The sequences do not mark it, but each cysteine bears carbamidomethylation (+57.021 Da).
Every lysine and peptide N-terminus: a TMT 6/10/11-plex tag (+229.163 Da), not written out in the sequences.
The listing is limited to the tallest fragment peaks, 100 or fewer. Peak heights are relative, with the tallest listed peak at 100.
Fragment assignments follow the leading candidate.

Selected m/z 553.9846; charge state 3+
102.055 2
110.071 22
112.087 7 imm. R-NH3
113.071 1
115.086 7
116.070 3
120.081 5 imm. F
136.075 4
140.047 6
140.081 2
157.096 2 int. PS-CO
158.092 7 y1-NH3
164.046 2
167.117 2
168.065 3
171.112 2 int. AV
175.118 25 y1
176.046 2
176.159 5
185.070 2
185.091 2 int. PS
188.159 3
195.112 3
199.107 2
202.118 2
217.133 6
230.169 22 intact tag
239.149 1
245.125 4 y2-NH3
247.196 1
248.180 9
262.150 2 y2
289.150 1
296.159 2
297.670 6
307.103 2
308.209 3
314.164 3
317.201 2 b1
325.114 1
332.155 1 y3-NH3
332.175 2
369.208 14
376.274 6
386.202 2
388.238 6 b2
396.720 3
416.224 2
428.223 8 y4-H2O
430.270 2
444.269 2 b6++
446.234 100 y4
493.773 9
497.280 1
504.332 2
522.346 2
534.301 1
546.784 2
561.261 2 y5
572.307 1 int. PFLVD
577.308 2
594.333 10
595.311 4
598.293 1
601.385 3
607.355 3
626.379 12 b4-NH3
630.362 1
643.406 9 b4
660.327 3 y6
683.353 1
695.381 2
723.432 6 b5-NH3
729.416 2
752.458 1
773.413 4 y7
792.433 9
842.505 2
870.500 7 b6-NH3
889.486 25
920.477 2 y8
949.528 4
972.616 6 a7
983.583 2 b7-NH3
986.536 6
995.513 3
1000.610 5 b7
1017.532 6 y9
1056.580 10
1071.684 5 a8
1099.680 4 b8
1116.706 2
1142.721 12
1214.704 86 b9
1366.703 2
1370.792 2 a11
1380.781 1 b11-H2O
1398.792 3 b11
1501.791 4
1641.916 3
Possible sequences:
#1 SAVRPFLVDPSSR - 99%
PTMs: only the fixed ones | Molecular formula: C71[13C]4H123N20[15N]O21 | Monoisotopic mass: 1658.9307 Da | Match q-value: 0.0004 | Protein: Cytoplasmic dynein 2 heavy chain 1 (NEMVEDRAFT_v1g244113, A7SBE7) | Position in protein: 3293-3305 | Taxon: Nematostella vectensis

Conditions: The biological material was derived from Nematostella vectensis. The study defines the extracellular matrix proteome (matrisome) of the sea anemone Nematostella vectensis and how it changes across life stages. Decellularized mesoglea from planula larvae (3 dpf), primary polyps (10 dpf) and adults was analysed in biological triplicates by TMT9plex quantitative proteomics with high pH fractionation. Sample conditions: material: decellularized mesoglea (extracellular matrix). The proteins had been digested by trypsin. Instrument of acquisition: Q Exactive.